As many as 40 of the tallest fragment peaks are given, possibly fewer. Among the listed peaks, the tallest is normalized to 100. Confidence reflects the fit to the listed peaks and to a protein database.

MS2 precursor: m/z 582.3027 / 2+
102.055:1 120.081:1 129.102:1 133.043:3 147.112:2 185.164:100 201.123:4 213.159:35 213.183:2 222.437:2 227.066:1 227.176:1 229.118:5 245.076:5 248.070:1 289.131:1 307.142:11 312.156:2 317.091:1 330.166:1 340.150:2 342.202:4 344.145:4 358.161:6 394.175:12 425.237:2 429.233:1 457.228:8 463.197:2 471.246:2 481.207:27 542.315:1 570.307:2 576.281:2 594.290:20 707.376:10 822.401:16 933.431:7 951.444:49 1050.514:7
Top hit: LVEDILSSC(+57.02)K
Confidence: secure, 99%
Could also be: none
Modifications: carbamidomethylation on C9
Error: +0.4 ppm
Protein match: Maternal embryonic leucine zipper kinase (MELK, Q14680)
Protein positions: 641-650
Precursor neutral mass: 1162.591 Da
Order not shown by the fragments: none
Peak identities:
185.164 a2
951.444 y8
213.159 b2
481.207 y4
594.290 y5
822.401 y7
394.175 y3
307.142 y2
707.376 y6
457.228 b4
933.431 y8-H2O
1050.514 y9
358.161 EDI internal
245.076 ED internal
229.118 VE internal
342.202 b3
201.123 LS internal
344.145 VED internal
133.043 immonium C(cam)
147.112 y1
471.246 EDIL internal
340.150 EDI-H2O internal
463.197 y4-H2O
576.281 y5-H2O
570.307 b5
129.102 y1-H2O
289.131 y2-H2O
429.233 a4
227.176 IL internal
542.315 a5
102.055 immonium E
248.070 SC(+57.02) internal
227.066 ED-H2O internal

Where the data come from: The sample was prepared from Homo sapiens. Proteins were digested with trypsin. MS2 spectra: HCD, acquired on Q Exactive HF.